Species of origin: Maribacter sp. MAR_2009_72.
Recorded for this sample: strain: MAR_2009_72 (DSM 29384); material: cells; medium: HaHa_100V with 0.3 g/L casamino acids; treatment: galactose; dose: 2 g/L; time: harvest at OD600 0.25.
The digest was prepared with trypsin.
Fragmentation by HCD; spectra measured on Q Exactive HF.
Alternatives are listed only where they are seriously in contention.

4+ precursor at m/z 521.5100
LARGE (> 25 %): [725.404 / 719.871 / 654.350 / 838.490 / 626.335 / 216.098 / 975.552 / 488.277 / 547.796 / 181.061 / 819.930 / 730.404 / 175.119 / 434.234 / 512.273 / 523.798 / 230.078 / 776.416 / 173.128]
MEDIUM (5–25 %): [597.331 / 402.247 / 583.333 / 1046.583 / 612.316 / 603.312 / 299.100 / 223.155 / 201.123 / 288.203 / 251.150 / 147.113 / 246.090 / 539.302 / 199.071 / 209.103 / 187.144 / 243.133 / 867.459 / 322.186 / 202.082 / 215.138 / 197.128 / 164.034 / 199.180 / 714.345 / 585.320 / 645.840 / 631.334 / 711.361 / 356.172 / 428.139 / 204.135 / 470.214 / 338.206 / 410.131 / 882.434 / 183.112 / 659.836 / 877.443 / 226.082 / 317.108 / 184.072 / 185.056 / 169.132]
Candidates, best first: {"SQNDSLMNFAHIVSHNLR": 0.99}
Mods: none; Chemical formula: C88H139N29O28S; Theoretical neutral mass: 2082.0065 Da; Precursor mass error: +2.1 ppm; Backbone bonds with an ion: 16 of 17; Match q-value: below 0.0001; Order not shown by the fragments: S1-Q2
Ion assignments:
ion	m/z
y6	725.404
y12^2+	719.871
y11^2+	654.350
y7	838.490
y5	626.335
b2	216.098
y8	975.552
y8^2+	488.277
y14^2+	819.930
y1	175.119
y9^2+	523.798
internal ND	230.078
y13^2+	776.416
internal SL-CO	173.128
y10^2+	597.331
y3	402.247
y9	1046.583
internal NDS-H2O	299.100
internal HI-CO	223.155
internal SL	201.123
y2	288.203
internal HI	251.150
internal MN	246.090
y4	539.302
b2-NH3	199.071
internal AH	209.103
internal AHI	322.186
internal ND-CO	202.082
y11-NH3^2+	645.840
y12-NH3^2+	711.361
internal FAH	356.172
b4-NH3	428.139
internal NFAH	470.214
internal SL-H2O	183.112
y15^2+	877.443
internal NDS	317.108